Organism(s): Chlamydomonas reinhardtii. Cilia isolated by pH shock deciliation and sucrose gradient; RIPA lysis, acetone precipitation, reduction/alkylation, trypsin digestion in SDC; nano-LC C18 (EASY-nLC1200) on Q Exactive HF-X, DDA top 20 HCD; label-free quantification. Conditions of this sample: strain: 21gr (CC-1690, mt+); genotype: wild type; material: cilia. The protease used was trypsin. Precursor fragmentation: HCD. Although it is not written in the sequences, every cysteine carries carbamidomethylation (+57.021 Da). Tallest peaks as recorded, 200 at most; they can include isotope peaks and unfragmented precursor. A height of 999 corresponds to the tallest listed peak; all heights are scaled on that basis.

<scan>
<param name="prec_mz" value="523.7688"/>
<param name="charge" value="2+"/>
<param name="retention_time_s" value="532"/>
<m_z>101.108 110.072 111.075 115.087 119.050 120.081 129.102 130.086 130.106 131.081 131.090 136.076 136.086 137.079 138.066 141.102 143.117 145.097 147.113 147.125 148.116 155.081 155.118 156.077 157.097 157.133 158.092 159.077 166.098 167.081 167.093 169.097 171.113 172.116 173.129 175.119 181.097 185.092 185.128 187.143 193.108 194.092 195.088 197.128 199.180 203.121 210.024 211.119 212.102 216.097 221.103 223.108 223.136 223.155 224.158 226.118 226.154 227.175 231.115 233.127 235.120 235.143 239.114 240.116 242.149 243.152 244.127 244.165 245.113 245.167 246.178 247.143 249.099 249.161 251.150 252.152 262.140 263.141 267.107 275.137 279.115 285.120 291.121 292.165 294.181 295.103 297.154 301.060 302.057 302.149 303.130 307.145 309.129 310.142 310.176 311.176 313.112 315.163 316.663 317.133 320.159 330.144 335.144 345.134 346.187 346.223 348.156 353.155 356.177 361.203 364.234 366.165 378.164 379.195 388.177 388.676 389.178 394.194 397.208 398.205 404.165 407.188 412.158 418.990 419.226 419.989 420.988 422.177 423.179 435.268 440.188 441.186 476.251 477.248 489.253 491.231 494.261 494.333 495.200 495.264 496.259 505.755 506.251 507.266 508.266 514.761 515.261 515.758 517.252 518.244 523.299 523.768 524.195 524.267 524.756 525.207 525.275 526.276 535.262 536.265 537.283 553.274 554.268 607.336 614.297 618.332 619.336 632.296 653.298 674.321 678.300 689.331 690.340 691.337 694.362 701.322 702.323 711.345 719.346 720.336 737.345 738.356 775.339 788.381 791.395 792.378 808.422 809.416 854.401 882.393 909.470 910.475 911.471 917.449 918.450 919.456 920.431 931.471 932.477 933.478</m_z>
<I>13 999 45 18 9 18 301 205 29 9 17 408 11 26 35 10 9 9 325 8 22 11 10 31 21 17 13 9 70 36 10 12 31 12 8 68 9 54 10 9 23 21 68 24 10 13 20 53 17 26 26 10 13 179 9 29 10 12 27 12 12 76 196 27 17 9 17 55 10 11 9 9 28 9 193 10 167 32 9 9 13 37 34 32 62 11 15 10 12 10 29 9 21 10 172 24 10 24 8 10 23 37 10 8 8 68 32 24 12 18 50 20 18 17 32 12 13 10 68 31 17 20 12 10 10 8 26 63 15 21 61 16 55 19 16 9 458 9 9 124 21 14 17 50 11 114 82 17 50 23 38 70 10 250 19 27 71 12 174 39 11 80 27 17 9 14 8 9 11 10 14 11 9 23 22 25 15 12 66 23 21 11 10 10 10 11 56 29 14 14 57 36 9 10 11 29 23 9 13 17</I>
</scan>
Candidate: HTNSIPSYK
Reliability: 0.99
Mods: none
Molecular formula: C46H71N13O15
Theoretical neutral mass: 1045.5193 Da
Intensity explained: 59%
Bonds covered: 8 of 8
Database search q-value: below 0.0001
Neutral mass: 1045.523 Da
Labelled peaks:
147.113  y1
310.176  y2
397.208  y3
494.261  y4
808.422  y7
909.470  y8
239.114  b2
353.155  b3
440.188  b4
553.274  b5
129.102  y1-H2O
130.086  y1-NH3
292.165  y2-H2O
379.195  y3-H2O
476.251  y4-H2O
791.395  y7-NH3
221.103  b2-H2O
335.144  b3-H2O
422.177  b4-H2O
535.262  b5-H2O
316.663  b6-H2O^2
719.346  b7-H2O
720.336  b7-NH3
211.119  a2
525.275  a5
514.761  parent-H2O^2
523.768  parent^2
157.097  int(PS-CO)
167.081  int(PS-H2O)
185.092  int(PS)
216.097  int(TN)
285.120  int(TNS-H2O)
303.130  int(TNS)
330.144  int(PSY-H2O)
348.156  int(PSY)
101.108  Imm-K
110.072  Imm-H
136.076  Imm-Y
111.075  Imm-H 13C
130.106  y1-H2O 13C
131.090  y1-NH3 13C
137.079  Imm-Y 13C
148.116  y1 13C
240.116  b2 13C
311.176  y2 13C
423.179  b4-H2O 13C
495.264  y4 13C
515.261  parent-H2O^2 13C
526.276  a5 13C
536.265  b5-H2O 13C
910.475  y8 13C
911.471  y8 13C2